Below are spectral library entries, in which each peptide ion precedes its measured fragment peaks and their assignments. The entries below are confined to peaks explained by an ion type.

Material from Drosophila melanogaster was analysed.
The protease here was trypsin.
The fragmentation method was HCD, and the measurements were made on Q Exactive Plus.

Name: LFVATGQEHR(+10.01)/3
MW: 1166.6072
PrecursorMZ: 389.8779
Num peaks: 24
84.045 11 imm E-H2O
86.097 100 imm L/I
101.072 6 imm Q
102.056 8 imm E
110.072 6 imm H
120.081 33 imm F
185.128 8 y1
233.165 27 a2
261.160 13 b2
318.658 5 y5++
322.186 6 y2
360.177 3 y6-H2O++
369.182 15 y6++
395.696 4 y7-H2O++
404.701 15 y7++
445.230 5 y8-H2O++
451.229 4 y3
454.235 7 y8++
527.769 3 y9++
528.270 4 y9++ iso1
579.289 2 y4
636.308 13 y5
737.356 15 y6
808.394 14 y7
Estimated confidence: 0.99

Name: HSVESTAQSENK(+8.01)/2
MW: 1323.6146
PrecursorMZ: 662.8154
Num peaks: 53
101.072 2 imm Q
102.056 2 imm E
110.072 100 imm H
137.117 21 y1-H2O
155.127 9 y1
159.113 3 SV-CO internal
187.108 1 SV internal
197.104 5 a2
207.088 4 b2-H2O
217.082 2 ES internal
225.099 70 b2
251.160 2 y2-H2O
252.144 7 y2-NH3
269.170 24 y2
306.157 4 b3-H2O
324.167 13 b3
347.662 1 b7-H2O++
380.203 3 y3-H2O
398.213 3 y3
435.199 2 b4-H2O
453.210 11 b4
455.208 2 b9-H2O++
464.212 1 b9++
485.245 12 y4
519.729 1 b10-H2O++
522.231 2 b5-H2O
540.242 3 b5
595.293 1 y5-H2O
596.274 2 y5-NH3
613.304 5 y5
623.280 3 b6-H2O
641.293 3 b6
653.810 99 precursor-H2O++
684.340 5 y6
694.315 4 b7-H2O
712.326 5 b7
785.390 5 y7
822.376 3 b8-H2O
840.385 8 b8
872.421 13 y8
909.401 2 b9-H2O
927.414 4 b9
983.453 2 y9-H2O
984.444 1 y9-NH3
1001.464 21 y9
1038.450 6 b10-H2O
1056.459 9 b10
1083.510 1 y10-NH3
1100.532 35 y10
1153.484 1 b11-NH3
1169.551 3 y11-H2O
1170.512 5 b11
1187.564 37 y11
Estimated confidence: 0.99